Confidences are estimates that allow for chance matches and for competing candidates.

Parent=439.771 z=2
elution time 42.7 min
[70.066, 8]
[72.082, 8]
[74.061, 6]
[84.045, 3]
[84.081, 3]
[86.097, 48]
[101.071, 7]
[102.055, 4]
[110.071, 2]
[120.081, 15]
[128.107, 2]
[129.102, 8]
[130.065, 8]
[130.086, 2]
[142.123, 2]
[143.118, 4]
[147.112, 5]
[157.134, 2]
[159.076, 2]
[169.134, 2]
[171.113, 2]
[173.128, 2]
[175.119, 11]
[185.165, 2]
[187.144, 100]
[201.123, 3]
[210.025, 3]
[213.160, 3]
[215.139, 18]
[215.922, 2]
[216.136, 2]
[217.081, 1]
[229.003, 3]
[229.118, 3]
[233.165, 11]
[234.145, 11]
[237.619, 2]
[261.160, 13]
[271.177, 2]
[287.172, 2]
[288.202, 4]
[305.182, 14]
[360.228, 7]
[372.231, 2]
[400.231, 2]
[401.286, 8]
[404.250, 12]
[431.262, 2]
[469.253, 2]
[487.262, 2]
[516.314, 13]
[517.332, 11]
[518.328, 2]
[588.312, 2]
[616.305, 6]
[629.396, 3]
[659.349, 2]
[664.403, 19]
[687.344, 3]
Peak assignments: 147.112 y1 +K; 234.145 y2 +S; 305.182 y3 +A; 404.250 y4 +V; 517.332 y5 +I; 664.403 y6 +F; 215.139 b2 +TL; 129.102 y1-H2O; 130.086 y1-NH3; 216.136 y2-H2O; 287.172 y3-H2O; 74.061 a1; 187.144 a2; 431.262 precursor-NH3^2; 143.118 internal VA-CO; 159.076 internal AS; 171.113 internal VA; 185.165 internal IV-CO; 213.160 internal IV; 233.165 internal LF-CO; 261.160 internal LF; 360.228 internal FIV; 72.082 Imm-V; 84.081 Imm-K-NH3; 86.097 Imm-L/I; 120.081 Imm-F
Call: TLFIVASK
Confidence: very high, 99%
Formula: C42H71N9O11; Explained intensity: 74%; Backbone bonds with an ion: 6 of 7; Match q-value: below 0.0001; Species: Frankia alni; Neutral mass: 877.527 Da; Residues the ladder does not order: T1-L2

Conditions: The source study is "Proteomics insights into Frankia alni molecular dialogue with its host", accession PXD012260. The sample material stems from Frankia alni ACN14a. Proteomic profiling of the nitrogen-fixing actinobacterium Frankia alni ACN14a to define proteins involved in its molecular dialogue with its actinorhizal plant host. The sample: strain: ACN14a. The digestion used trypsin. Spectrometer: Q Exactive.